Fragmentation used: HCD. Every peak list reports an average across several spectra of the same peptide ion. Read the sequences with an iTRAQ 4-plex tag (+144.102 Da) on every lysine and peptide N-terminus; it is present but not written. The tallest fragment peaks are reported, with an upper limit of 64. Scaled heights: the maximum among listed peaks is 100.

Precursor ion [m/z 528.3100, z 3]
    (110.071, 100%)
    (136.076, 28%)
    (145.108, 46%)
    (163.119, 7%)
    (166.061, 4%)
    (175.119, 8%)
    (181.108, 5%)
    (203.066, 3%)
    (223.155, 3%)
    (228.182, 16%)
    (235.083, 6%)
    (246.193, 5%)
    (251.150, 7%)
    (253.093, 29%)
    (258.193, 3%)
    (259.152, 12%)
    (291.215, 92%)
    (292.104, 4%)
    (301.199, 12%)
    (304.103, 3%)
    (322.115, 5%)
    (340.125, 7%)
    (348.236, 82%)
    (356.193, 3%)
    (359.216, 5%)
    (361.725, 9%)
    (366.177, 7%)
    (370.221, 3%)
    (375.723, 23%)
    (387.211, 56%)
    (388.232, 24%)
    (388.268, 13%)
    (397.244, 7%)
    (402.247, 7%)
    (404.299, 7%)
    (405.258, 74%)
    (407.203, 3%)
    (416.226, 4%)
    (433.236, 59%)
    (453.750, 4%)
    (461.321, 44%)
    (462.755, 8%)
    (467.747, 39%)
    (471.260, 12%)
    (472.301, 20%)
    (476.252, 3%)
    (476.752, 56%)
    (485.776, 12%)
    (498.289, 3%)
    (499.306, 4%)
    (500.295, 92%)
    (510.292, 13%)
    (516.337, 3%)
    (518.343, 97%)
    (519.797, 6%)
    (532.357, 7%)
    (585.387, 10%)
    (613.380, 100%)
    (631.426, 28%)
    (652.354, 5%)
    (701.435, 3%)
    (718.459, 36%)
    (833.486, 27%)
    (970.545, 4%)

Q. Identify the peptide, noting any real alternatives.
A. NQILHDSILNK (99%)

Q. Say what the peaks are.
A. 110.071 [Imm-H], 613.380 [b4], 518.343 [y3], 500.295 [b3], 291.215 [y1], 405.258 [y2], 433.236 [b6^2], 476.752 [b7^2], 387.211 [b2], 145.108 [intact tag], 467.747 [b7-18^2], 718.459 [y5], 253.093 [internal HD], 631.426 [y4], 833.486 [y6], 388.232 [y2-17], 375.723 [b5^2], 472.301 [a3], 259.152 [b1], 485.776 [y7^2], 585.387 [a4], 251.150 [internal LH], 366.177 [internal LHD], 340.125 [internal HDS], 359.216 [a2], 322.115 [internal HDS-18], 970.545 [y7], 203.066 [internal DS], 701.435 [y5-17], 223.155 [internal LH-28]

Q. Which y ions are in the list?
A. y1, y2, y3, y4, y5, y6 and y7.

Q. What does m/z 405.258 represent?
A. The peak at m/z 405.258 comes from y2, that is, the last 2 residues (NK), charge 1+.

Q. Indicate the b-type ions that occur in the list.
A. b1, b2, b3, b4, b5, b6 and b7.